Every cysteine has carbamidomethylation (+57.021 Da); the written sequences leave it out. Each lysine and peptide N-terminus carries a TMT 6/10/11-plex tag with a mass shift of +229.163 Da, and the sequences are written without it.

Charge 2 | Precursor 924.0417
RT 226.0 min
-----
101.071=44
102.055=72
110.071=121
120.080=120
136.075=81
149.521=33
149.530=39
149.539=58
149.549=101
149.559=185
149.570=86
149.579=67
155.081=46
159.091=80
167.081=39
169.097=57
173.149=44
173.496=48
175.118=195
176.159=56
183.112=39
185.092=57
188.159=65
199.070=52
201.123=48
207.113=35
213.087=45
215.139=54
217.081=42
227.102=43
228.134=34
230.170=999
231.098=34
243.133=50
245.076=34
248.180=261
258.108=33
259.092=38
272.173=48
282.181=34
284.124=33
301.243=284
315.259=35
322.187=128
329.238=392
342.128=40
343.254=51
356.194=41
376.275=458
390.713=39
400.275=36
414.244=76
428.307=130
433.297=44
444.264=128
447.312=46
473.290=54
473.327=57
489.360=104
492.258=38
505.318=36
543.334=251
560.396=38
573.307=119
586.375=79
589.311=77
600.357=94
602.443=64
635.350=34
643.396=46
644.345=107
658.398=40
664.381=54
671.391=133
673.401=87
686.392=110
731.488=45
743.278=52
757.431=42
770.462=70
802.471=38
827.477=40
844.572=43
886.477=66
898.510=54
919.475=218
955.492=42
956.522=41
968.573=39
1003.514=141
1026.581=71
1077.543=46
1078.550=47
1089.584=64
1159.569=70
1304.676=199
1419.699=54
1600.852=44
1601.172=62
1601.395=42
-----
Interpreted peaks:
376.28	y1 +K
489.36	y2 +L
602.44	y3 +I
731.49	y4 +E
844.57	y5 +L
329.24	b1 +V
444.26	b2 +D
573.31	b3 +E
686.39	b4 +L
1003.51	b7 +TTD
301.24	a1
658.40	a4
102.06	imm E
230.17	cleaved tag
Match: VDELTTDLEILK (prob. 99%)
Calculated monoisotopic mass: 1846.0705 Da | Precursor error: -0.9 ppm | Share of listed intensity explained: 34% | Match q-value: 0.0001 | Neutral mass: 1846.069 Da

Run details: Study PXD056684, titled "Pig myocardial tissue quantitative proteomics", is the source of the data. The sample was sourced from Sus scrofa domesticus. Sample details: strain: Large White; material: myocardial tissue. Proteolysis was carried out with trypsin. Mass spectrometer: Orbitrap Fusion. Fragmentation method: HCD.